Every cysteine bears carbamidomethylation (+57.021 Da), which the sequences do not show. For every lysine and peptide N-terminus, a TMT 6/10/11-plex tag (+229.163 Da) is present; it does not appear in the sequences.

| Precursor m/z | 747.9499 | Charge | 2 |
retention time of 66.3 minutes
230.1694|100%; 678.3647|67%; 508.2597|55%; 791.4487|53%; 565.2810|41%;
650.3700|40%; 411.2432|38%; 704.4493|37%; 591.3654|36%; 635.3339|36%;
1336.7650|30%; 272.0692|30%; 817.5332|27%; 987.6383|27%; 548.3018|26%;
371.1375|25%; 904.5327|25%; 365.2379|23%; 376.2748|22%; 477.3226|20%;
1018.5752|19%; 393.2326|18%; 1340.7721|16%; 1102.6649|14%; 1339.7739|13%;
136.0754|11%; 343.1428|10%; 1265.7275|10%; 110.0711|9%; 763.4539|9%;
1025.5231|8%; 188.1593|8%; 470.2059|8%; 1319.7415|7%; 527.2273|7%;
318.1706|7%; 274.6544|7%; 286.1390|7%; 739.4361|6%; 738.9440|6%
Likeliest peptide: YDGIILNTK
ID confidence: 0.99
Close rivals: nothing close
Calculated mass: 1493.8859 Da; Bond coverage: 8 of 8; Taxon: Drosophila melanogaster
Peak identities: y1 376.2748 | y2 477.3226 | y3 591.3654 | y4 704.4493 | y5 817.5332 | y7 987.6383 | y8 1102.6649 | b1 393.2326 | b2 508.2597 | b3 565.2810 | b4 678.3647 | b5 791.4487 | b6 904.5327 | b7 1018.5752 | a1 365.2379 | a4 650.3700 | a5 763.4539 | parent-H2O++ 738.9440 | parent-NH3++ 739.4361 | int(DGI) 286.1390 | Imm-Y 136.0754 | cleaved tag 230.1694

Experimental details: The sample derives from Drosophila melanogaster. Experimental condition: material: embryos; time: 18-24 h after egg laying; extract: anti-HA immunoprecipitation; mixed conditions: BRWD3-HA IP and Oregon-R control IP, 3 replicates each. Proteolysis was carried out with trypsin. The peptide ions were fragmented by HCD; the mass spectrometer was Orbitrap Fusion.